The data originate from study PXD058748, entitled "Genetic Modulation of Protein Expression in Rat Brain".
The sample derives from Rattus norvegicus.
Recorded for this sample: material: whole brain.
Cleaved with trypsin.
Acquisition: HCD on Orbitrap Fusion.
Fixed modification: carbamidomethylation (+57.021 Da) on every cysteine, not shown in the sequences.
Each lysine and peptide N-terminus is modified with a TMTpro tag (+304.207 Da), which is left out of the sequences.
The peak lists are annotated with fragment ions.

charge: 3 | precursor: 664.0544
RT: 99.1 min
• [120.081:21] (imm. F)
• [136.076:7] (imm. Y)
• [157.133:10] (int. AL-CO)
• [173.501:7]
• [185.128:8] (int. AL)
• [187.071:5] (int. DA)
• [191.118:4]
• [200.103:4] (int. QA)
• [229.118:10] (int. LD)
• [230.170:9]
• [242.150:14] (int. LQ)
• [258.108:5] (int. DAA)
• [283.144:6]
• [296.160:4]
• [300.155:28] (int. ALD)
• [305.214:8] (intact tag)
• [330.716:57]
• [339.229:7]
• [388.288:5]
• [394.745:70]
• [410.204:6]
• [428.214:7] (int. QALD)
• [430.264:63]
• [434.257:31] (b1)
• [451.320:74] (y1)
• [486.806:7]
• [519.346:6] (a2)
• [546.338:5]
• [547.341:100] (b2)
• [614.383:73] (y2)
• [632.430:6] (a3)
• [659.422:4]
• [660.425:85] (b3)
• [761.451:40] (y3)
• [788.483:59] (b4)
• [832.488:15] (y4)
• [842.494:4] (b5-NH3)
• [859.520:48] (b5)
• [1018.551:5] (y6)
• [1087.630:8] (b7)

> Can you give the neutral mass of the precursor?
That works out to 1989.141 Da: (m/z − 1.00728) × 3.

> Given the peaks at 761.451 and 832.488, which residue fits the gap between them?
Observed 71.037, residue mass 71.037, matched to alanine (A).

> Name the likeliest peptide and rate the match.
EILQALDAAFYK
Assignment confidence: 99%
Could also be: none close

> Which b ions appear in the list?
b1, b2, b3, b4, b5 and b7.